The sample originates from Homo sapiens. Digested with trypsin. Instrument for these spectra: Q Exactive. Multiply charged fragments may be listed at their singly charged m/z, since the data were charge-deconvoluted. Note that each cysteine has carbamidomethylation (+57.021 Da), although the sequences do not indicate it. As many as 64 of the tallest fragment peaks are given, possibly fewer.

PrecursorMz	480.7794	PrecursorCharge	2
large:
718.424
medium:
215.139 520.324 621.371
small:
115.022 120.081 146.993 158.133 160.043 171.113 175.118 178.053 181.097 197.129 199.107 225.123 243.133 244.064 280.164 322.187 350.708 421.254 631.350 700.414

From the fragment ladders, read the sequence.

The precursor ion at m/z 480.7794 carries charge 2+, so its neutral mass is 959.544 Da.

The y ladder begins at 19.018 (water plus a proton) and is read from the C-terminus:
y1 175.118: +156.100 = R
y2 322.187: +147.069 = F
y3 421.254: +99.067 = V
y4 520.324: +99.070 = V
y5 621.371: +101.047 = T
y6 718.424: +97.053 = P
Interval from the last y ion to the full peptide (MH+): 242.13 = perhaps E + L/I, or K + N (order unknown)

The steps fix <242.13>PTVVFR, where a mass stands for residues that they leave open.

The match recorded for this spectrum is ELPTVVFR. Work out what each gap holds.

EL accounts for the 242.13 gap (calc. 242.127).
Whole peptide: calculated 959.544 Da, measured 959.544.

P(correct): 0.99
Peak assignments: 718.424 [y6]; 215.139 [a2]; 621.371 [y5]; 520.324 [y4]; 421.254 [y3]; 171.113 [internal-PT-CO]; 199.107 [internal-PT]; 120.081 [imm F]; 243.133 [b2]; 322.187 [y2]; 225.123 [b2-H2O]; 181.097 [internal-PT-H2O]; 700.414 [y6-H2O]; 175.118 [y1]; 350.708 [y6-H2O²⁺]